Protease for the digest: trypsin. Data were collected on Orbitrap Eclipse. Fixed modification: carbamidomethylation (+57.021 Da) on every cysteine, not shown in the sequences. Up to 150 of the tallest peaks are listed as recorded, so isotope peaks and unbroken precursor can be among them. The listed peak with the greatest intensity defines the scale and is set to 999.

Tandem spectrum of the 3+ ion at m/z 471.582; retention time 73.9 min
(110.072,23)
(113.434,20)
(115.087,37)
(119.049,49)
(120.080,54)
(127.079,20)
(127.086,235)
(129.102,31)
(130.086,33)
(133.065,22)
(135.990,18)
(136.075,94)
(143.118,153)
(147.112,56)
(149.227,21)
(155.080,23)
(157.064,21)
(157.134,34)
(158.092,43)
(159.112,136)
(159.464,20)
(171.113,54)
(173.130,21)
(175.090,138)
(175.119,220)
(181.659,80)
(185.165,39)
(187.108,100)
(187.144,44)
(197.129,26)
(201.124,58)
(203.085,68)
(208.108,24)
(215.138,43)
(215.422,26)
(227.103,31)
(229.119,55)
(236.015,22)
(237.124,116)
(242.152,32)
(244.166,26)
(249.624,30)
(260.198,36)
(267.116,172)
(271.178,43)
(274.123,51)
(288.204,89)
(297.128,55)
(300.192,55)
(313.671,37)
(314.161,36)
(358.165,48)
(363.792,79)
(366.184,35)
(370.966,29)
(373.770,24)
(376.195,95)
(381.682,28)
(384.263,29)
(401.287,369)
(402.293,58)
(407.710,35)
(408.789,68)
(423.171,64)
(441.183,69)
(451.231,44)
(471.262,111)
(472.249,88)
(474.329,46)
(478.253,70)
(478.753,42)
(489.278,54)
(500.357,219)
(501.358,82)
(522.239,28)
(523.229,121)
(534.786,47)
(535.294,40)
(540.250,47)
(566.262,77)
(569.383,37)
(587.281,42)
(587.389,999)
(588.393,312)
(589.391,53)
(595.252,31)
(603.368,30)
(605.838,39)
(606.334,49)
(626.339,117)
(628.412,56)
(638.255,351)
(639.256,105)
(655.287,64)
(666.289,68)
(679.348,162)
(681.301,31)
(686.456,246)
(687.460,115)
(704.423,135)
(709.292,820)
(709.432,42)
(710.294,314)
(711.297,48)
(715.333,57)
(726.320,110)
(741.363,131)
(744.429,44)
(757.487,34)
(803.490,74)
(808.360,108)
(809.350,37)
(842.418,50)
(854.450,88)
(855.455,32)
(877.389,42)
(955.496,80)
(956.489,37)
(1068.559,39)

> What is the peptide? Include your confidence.
* AMAALTLDHLSGGR (prob. 99%)

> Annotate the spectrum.
y1 175.119; y4 376.195; y5 489.278; y6 626.339; y6++ 313.671; y7 741.363; y8 854.450; y9 955.496; y9++ 478.253; y10++ 534.786; y12++ 605.838; b2 203.085; b3 274.123; y1-NH3 158.092; a2 175.090; H immonium 110.072; y9++ isotope 478.753; y12++ isotope 606.334; y8 isotope 855.455